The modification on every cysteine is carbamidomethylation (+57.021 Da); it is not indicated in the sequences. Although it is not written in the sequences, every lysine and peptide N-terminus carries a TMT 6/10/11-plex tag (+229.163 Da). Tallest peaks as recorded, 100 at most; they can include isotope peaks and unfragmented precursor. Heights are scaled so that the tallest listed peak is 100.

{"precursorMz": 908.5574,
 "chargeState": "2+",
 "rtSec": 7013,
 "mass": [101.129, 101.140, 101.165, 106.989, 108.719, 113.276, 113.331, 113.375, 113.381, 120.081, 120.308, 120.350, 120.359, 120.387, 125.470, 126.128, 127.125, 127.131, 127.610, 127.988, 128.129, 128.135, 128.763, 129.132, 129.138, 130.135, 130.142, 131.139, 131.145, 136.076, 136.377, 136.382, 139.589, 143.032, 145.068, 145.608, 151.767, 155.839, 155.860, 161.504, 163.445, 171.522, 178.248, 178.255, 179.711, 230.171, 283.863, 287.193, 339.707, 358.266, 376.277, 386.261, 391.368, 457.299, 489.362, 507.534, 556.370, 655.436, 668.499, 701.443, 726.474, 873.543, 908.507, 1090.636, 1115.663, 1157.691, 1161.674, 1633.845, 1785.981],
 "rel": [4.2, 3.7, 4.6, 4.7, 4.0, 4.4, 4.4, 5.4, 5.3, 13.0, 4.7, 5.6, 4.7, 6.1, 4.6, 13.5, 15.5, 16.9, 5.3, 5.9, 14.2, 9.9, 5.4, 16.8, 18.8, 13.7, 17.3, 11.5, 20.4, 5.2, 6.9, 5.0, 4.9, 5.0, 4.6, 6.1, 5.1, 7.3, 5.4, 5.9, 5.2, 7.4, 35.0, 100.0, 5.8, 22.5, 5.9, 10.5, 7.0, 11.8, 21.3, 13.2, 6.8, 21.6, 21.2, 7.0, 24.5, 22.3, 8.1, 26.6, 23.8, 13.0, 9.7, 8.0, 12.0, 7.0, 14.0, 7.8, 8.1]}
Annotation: 376.277 is y1; 489.362 is y2; 701.443 is y4; 1090.636 is y7; 1161.674 is y8; 287.193 is b1; 386.261 is b2; 457.299 is b3; 556.370 is b4; 655.436 is b5; 726.474 is b6; 873.543 is b7; 1115.663 is b9; 358.266 is a2; 120.081 is F immonium; 230.171 is intact tag; 126.128 is reporter ion; 127.125 is reporter ion; 127.131 is reporter ion; 128.129 is reporter ion; 128.135 is reporter ion; 129.132 is reporter ion; 129.138 is reporter ion; 130.135 is reporter ion; 130.142 is reporter ion; 131.139 is reporter ion; 131.145 is reporter ion
ID: GVAVVAFLEPDIK
Estimated probability: 99%
Modifications: only the fixed ones
Monoisotopic mass: 1815.0912 Da
Mass error: +5.0 ppm
Cleavages seen: 10 of 12
Protein: histidine kinase (Dhaf_1240, B8G182)
Neutral mass: 1815.100 Da
Order taken from the database: L8-E9, P10-D11

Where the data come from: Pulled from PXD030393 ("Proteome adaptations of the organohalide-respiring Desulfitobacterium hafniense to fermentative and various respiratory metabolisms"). In terms of species, the sample is from Desulfitobacterium hafniense DCB-2. Desulfitobacterium hafniense strain DCB-2 was grown in six conditions (pyruvate fermentation and five respiratory combinations of electron donors: pyruvate, lactate, H2; and acceptors: fumarate, the organohalide 3-chloro-4-hydroxyphenylacetate) to identify proteins linked to each energy metabolism. Triplicate cultures (18 samples) were split over two TMT10plex sets with a pooled bridge channel, each set fractionated into 12 OFF-Gel fractions. Conditions of this sample: strain: DCB-2; material: cells; extract: OFF-Gel peptide fraction; fraction: 02. The peptides result from digestion with trypsin. Instrument: Orbitrap Fusion Lumos, HCD.